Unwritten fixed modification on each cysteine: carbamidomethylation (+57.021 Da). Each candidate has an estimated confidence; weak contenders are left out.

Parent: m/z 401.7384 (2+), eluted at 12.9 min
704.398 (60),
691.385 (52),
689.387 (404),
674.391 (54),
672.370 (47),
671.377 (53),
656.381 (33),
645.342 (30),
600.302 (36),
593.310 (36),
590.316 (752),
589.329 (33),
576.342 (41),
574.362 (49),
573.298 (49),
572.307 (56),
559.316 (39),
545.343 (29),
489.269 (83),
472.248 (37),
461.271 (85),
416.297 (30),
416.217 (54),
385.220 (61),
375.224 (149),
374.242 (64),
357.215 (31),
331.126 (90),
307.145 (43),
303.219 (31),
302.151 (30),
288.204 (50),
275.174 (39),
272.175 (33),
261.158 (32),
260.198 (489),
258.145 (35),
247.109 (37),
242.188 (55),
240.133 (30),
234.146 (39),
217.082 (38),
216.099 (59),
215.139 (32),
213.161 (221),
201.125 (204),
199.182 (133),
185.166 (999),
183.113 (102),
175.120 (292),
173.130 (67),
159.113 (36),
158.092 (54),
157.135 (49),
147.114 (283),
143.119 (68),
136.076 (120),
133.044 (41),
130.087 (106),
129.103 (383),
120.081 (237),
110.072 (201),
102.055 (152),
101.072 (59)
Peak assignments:
* 147.114 = y1+ +K
* 275.174 = y2+ +Q
* 374.242 = y3+ +V
* 461.271 = y4+ +S
* 590.316 = y5+ +E
* 213.161 = b2+ +VL
* 129.103 = y1-H2O+
* 130.087 = y1-NH3+
* 258.145 = y2-NH3+
* 357.215 = y3-NH3+
* 572.307 = y5-H2O+
* 185.166 = a2+
* 101.072 = imm Q
* 102.055 = imm E
Proposed sequence: VLESVQK (highly likely, 90%) or LVESVQK (less likely, 5%)
Mods: none
Molecular formula: C35H63N9O12
Calculated mass: 801.4596 Da
Share of listed intensity explained: 44%
Source protein: Paired amphipathic helix protein Sin3b (Sin3b, Q62141)
Species: Mus musculus
Neutral mass: 801.462 Da
Order taken from the database: V1-L2

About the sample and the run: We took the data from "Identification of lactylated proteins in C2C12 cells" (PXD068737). Organism(s): Mus musculus. Experimental condition: strain: C2C12; material: cells; treatment: lactate; dose: 50 mM; extract: anti-lactyl-lysine immunoprecipitation. The digesting enzyme was trypsin. Instrument = Orbitrap Exploris 480; fragmentation = HCD.